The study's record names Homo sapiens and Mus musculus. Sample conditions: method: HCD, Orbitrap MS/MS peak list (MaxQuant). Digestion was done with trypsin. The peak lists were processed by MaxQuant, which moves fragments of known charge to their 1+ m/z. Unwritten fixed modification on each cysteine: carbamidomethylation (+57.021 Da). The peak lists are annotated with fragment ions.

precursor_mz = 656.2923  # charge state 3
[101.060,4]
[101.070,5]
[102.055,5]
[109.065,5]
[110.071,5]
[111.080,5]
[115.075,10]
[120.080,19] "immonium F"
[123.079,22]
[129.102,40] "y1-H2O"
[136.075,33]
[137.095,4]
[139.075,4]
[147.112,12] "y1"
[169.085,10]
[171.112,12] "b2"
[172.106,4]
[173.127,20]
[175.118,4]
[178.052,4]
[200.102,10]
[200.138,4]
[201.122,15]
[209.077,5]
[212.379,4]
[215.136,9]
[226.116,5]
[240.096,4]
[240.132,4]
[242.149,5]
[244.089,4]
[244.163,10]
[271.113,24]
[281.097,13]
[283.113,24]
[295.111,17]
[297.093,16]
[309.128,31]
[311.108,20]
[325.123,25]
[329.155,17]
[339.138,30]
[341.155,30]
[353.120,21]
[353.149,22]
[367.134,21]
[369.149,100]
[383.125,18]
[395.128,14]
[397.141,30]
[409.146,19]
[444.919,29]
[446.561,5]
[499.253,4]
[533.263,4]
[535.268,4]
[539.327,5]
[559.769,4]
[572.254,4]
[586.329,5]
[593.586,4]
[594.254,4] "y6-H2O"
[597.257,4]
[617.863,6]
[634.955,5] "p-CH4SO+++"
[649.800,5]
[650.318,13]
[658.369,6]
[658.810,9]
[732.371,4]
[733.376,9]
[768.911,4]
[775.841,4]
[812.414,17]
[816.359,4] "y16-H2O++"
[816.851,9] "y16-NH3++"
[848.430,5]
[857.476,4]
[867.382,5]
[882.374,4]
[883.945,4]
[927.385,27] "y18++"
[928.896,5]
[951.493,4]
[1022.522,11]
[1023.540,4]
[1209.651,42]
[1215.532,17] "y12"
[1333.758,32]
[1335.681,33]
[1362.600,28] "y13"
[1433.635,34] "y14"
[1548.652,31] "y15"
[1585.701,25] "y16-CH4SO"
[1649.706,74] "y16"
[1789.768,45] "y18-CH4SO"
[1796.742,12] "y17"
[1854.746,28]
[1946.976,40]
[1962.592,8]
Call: LGM(+15.99)TDAFGGRADFSGM(+15.99)SSK
Confidence: firm
PTMs: oxidation on M3 and oxidation on M16
Mass error: -0.5 ppm
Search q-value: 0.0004
Order not shown by the fragments: G8-S18